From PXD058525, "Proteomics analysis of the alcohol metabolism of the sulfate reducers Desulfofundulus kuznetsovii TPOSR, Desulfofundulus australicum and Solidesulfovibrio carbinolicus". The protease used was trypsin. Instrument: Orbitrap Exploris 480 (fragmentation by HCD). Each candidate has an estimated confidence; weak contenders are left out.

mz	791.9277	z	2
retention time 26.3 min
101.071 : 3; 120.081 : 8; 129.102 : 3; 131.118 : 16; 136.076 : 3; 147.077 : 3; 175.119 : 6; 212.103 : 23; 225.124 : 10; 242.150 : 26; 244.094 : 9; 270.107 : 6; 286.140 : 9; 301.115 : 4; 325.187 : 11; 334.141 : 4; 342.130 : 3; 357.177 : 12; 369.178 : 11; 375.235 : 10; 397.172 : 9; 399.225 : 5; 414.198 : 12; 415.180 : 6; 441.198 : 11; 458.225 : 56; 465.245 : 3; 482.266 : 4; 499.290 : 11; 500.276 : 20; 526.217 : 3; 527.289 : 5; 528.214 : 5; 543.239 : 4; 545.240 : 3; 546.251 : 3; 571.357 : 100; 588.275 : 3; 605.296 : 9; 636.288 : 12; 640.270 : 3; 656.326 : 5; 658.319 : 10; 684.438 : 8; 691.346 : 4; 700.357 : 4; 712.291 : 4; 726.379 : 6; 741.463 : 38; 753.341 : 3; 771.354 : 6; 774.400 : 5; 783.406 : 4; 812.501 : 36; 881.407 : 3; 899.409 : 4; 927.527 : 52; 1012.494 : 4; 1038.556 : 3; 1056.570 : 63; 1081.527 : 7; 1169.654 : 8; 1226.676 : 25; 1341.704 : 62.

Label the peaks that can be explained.
101.071 = imm. Q; 175.119 = y1; 225.124 = b2-NH3; 242.150 = b2; 244.094 = internal QD; 286.140 = internal DGL; 301.115 = internal QDG; 357.177 = b3; 375.235 = y3; 397.172 = b4-NH3; 414.198 = b4; 415.180 = internal DGLE; 571.357 = y5; 656.326 = b6; 684.438 = y6; 726.379 = y14-H2O(2+); 741.463 = y7; 753.341 = b7-H2O; 771.354 = b7; 783.406 = p-NH3(2+); 812.501 = y8; 881.407 = b9-H2O; 899.409 = b9; 927.527 = y9; 1012.494 = b10; 1038.556 = y10-H2O; 1056.570 = y10; 1169.654 = y11; 1226.676 = y12; 1341.704 = y13

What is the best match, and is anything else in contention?
LQDGLEDAGIPVTVR
Confidence: confident

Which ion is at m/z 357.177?
m/z 357.177, ion b3, the first 3 residues (LQD), charge 1+.